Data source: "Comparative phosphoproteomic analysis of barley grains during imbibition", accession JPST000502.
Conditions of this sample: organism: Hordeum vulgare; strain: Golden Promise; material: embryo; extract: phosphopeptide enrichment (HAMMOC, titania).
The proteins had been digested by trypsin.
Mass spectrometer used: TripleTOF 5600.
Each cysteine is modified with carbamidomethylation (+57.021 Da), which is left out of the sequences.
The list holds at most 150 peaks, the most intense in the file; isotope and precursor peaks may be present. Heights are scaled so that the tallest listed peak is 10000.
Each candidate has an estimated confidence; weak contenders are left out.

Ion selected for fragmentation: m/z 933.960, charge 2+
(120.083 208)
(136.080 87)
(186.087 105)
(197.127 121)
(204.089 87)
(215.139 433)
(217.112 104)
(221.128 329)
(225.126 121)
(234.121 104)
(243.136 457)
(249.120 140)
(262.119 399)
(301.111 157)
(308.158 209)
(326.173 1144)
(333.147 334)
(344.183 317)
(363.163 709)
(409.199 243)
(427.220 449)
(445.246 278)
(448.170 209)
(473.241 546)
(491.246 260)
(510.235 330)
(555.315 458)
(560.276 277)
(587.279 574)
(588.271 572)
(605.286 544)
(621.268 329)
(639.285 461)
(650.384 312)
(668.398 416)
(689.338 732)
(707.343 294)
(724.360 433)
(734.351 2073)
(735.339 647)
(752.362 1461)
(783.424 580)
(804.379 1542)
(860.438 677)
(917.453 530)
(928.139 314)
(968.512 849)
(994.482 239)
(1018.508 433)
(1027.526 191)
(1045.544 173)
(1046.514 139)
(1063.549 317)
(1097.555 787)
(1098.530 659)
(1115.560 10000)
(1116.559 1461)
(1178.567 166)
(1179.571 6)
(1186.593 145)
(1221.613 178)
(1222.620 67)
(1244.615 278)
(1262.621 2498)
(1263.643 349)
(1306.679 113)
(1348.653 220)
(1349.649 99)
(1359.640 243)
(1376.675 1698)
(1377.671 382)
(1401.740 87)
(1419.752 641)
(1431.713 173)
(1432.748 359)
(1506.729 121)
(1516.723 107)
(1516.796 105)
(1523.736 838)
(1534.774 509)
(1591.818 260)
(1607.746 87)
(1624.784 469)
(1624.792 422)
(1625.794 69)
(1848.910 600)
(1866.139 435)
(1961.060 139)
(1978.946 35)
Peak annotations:
- 333.147: y_3 +GQE
- 448.170: y_4 +D
- 689.338: y_6 +KL
- 804.379: y_7 +D
- 917.453: y_8 +I
- 1018.508: y_9 +T
- 1115.560: y_10 +P
- 1262.621: y_11 +F
- 1376.675: y_12 +N
- 1523.736: y_13 +F
- 1624.784: y_14 +T
- 243.136: b_2 +EI
- 344.183: b_3 +T
- 491.246: b_4 +F
- 605.286: b_5 +N
- 752.362: b_6 +F
- 1063.549: b_9 +PTI
- 1178.567: b_10 +D
- 1306.679: b_11 +K
- 1419.752: b_12 +L
- 1534.774: b_13 +D
- 1591.818: b_14 +G
- 860.438: b_15(2+) +Q
- 1097.555: y_10-H2O
- 1098.530: y_10-NH3
- 1244.615: y_11-H2O
- 1359.640: y_12-NH3
- 1506.729: y_13-NH3
- 1607.746: y_14-NH3
- 225.126: b_2-H2O
- 326.173: b_3-H2O
- 473.241: b_4-H2O
- 587.279: b_5-H2O
- 588.271: b_5-NH3
- 734.351: b_6-H2O
- 735.339: b_6-NH3
- 1045.544: b_9-H2O
- 1046.514: b_9-NH3
- 1401.740: b_12-H2O
- 1516.796: b_13-H2O
- 215.139: a_2
- 186.087: internal GQ
- 262.119: internal FN
- 427.220: internal PTID
- 510.235: internal TFNF
- 555.315: internal PTIDK
- 668.398: internal PTIDKL
- 120.083: Imm-F
- 1116.559: y_10+i
- 1179.571: b_10+i
- 1377.671: y_12+i
- 1625.794: y_14+i
Potential peptides:
1) EITFNFPTIDKLDGQE [near certain]
Mods: none | Elemental formula: C84H127N19O29 | Calculated monoisotopic mass: 1865.9047 Da | Intensity explained: 79% | Bonds covered: 14 of 15 | Precursor neutral mass: 1865.905 Da | Residues whose order the peaks leave open: E1-I2